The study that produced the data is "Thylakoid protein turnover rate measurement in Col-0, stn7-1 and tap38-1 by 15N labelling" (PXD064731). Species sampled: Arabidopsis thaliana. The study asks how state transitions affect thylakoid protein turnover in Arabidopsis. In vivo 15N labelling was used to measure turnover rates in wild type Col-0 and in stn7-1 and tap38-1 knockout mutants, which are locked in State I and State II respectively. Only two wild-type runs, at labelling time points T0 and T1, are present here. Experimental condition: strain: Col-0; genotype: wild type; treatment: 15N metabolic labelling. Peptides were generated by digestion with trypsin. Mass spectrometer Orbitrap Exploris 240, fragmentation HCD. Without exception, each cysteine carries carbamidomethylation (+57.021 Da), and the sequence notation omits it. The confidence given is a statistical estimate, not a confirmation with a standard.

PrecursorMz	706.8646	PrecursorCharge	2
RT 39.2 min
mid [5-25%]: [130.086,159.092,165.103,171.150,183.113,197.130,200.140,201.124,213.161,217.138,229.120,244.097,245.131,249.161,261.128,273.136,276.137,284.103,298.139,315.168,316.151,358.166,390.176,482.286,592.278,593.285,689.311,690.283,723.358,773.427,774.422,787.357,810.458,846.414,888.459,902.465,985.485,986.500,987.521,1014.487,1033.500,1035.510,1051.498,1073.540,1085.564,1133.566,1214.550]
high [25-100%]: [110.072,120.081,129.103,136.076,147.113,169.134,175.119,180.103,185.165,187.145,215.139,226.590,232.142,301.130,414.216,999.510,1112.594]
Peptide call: YHLPEAELLN[+0.9840]GR 95%
Modified residues: deamidation on N10
Matched intensity: 30%
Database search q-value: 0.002
Neutral mass: 1411.715 Da
Peak annotations: H immonium at 110.072, Y immonium at 136.076, y1 at 175.119, y2 at 232.142, a2 at 273.136, internal PEA at 298.139, b2 at 301.130, b3 at 414.216, y7 at 773.427, y8 at 902.465, y9 at 999.510, y10 at 1112.594